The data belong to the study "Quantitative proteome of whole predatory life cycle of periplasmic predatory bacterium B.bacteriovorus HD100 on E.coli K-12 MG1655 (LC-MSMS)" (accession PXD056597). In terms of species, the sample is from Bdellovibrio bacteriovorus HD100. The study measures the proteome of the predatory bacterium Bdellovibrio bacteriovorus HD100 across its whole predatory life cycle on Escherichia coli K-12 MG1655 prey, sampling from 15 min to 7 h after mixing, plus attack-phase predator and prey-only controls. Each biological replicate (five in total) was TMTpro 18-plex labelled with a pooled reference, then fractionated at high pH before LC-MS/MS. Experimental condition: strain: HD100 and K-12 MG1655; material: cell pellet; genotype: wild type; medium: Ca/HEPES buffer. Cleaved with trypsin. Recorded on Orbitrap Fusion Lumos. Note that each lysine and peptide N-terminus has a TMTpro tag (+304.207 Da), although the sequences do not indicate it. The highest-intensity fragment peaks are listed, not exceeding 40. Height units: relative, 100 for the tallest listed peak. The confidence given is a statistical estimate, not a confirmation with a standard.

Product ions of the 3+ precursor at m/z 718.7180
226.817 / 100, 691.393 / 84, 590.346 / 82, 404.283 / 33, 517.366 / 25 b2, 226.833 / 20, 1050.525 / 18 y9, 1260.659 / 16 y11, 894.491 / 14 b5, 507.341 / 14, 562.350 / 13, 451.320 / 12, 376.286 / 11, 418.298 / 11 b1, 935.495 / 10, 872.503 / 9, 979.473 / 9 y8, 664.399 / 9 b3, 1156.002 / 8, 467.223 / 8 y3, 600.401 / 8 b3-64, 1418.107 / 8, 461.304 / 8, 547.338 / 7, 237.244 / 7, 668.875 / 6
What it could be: {"LVM[Oxidation]TEPLAADNIVEYR": "probable"}
Mods: oxidation on M3
Chemical formula: C89[13C]7H157N21[15N]2O30S
Monoisotopic mass: 2153.1363 Da
Error: -1.9 ppm
Backbone bonds with an ion: 7 of 15
Organism: Bdellovibrio bacteriovorus
Stretches of unproven order: T4-E5, P6-L7, A9-V13, E14-R16